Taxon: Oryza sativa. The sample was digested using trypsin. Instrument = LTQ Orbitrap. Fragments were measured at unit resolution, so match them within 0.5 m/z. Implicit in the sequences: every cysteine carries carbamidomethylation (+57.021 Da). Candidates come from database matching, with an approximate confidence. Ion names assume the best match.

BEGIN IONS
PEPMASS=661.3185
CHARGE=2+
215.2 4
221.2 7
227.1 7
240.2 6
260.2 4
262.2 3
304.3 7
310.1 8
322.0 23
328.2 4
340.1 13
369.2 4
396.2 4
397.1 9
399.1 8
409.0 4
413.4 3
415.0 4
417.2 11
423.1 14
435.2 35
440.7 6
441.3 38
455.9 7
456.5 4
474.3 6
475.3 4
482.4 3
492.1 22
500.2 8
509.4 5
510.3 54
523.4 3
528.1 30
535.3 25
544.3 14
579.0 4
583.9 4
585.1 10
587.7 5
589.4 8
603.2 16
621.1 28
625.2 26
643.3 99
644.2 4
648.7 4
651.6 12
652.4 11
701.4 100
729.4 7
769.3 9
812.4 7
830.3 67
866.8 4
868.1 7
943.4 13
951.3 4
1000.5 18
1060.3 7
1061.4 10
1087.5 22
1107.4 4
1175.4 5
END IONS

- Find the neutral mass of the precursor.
  From (m/z − 1.00728) × 2 we get 1320.622 Da.

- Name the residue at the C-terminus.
  K (lysine).

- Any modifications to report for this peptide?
  Nope.

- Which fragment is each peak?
  262.2 = y2 | 322.0 = b3 | 474.3 = b5-H2O | 492.1 = b5 | 535.3 = y10-H2O²⁺ | 544.3 = y10²⁺ | 603.2 = b6-H2O | 621.1 = b6 | 652.4 = parent-H2O²⁺ | 701.4 = y6 | 812.4 = y7-H2O | 830.3 = y7 | 943.4 = y8 | 1000.5 = y9 | 1060.3 = b10 | 1087.5 = y10 | 1175.4 = b11

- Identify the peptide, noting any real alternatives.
  FSSGLEPENVDK, very strong

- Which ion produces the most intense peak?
  The peak at m/z 701.4 is the ion y6, which here means the last 6 residues (PENVDK), charge 1+.

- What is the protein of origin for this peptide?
  Phosphoribosylaminoimidazole-succinocarboxamide synthase, chloroplastic (Os09g0467100, A0A0P0XN09), residues 322 to 333; the same sequence is also encoded elsewhere (other genes: 1).